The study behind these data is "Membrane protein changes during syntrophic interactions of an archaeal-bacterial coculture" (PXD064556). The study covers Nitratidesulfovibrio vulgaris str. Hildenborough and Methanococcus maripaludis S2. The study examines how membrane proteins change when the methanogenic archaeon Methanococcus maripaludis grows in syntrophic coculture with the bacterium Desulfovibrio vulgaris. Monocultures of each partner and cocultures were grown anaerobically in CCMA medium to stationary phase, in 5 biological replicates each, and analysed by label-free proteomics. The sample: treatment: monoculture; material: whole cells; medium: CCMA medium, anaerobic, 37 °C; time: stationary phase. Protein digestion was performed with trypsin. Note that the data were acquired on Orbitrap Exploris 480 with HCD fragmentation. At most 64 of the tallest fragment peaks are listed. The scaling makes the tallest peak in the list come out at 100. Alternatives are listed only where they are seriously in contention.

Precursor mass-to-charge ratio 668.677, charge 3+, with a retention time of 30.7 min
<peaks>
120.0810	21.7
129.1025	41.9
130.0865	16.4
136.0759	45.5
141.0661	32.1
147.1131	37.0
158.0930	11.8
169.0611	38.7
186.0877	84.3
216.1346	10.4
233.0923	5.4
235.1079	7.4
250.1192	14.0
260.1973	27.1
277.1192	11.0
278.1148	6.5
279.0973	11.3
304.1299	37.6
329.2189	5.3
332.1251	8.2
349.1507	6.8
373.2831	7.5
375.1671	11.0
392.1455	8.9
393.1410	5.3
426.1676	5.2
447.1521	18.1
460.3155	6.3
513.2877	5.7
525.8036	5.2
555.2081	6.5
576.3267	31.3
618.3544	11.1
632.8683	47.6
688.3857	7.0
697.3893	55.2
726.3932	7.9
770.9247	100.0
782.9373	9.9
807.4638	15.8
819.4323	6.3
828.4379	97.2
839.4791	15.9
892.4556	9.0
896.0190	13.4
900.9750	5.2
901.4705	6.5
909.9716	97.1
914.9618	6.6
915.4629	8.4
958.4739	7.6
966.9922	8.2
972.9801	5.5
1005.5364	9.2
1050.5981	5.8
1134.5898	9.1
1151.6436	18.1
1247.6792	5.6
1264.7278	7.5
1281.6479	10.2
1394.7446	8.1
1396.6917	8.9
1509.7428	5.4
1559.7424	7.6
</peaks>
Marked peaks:
* 120.0810 = immonium F
* 129.1025 = y1-H2O
* 130.0865 = y1-NH3
* 136.0759 = immonium Y
* 147.1131 = y1
* 158.0930 = a2
* 169.0611 = b2-NH3
* 186.0877 = b2
* 250.1192 = int NY-CO
* 260.1973 = y2
* 277.1192 = int FE
* 278.1148 = int NY
* 279.0973 = int YD
* 332.1251 = b3-NH3
* 349.1507 = b3
* 373.2831 = y3
* 392.1455 = int DFE
* 393.1410 = int NYD
* 426.1676 = int YDF
* 447.1521 = b4-NH3
* 460.3155 = y4
* 525.8036 = y9^2
* 555.2081 = int YDFE
* 576.3267 = y10^2
* 632.8683 = y11^2
* 688.3857 = y12-H2O^2
* 697.3893 = y12^2
* 770.9247 = y13^2
* 807.4638 = y7
* 819.4323 = y14-H2O^2
* 828.4379 = y14^2
* 909.9716 = y15^2
* 958.4739 = y16-NH3^2
* 966.9922 = y16^2
* 1050.5981 = y9
* 1151.6436 = y10
* 1264.7278 = y11
Top hit: ANYDFEITSRPSYSLLK
Certainty: 99%
Monoisotopic mass: 2003.0000 Da
Source protein: TIGR00266 family protein (MMP0623, Q6LZK4)
Neutral mass: 2003.009 Da
Residues whose order the peaks leave open: S9-R10, P11-Y13